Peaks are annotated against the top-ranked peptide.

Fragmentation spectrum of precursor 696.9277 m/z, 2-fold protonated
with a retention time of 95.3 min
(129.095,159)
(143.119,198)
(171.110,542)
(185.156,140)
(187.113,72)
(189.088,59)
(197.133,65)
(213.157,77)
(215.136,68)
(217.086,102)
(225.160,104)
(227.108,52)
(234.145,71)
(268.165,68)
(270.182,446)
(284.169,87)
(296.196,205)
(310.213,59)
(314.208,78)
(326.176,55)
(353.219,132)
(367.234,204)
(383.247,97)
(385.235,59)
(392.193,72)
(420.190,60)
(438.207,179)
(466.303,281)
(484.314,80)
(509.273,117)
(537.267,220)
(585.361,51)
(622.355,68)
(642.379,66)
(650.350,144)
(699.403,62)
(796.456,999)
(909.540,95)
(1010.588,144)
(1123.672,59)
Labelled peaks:
ion	m/z
y5	585.361
y6 +G	642.379
y7 +G	699.403
y8 +P	796.456
y9 +I	909.540
y10 +T	1010.588
y11 +I	1123.672
b2 +AV	171.110
b3 +V	270.182
b5 +IT	484.314
b5-H2O	466.303
a2	143.119
int IPG	268.165
int VIT-H2O	296.196
int VIT	314.208
int PGGPEV	537.267
Putative peptide: AVVITIPGGPEVLK - 0.99
Elemental formula: C65H113N15O18; Calculated mass: 1391.8388 Da; Matched intensity: 61%; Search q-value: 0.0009; Protein match: NADPH quinone oxidoreductase (LOC102583953, M1C1K7); Position in protein: 3-16; Taxon: Solanum tuberosum; Measured neutral mass: 1391.841 Da; Order not shown by the fragments: A1-V2, P10-K14

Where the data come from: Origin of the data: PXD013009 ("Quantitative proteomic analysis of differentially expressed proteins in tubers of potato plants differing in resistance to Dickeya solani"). Taxonomy: Solanum tuberosum. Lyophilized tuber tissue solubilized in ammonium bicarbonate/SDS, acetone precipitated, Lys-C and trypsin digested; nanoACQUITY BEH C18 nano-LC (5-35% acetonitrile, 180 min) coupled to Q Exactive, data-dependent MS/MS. The sample: material: tuber tissue. The proteins underwent trypsin digestion. The instrument was Q Exactive.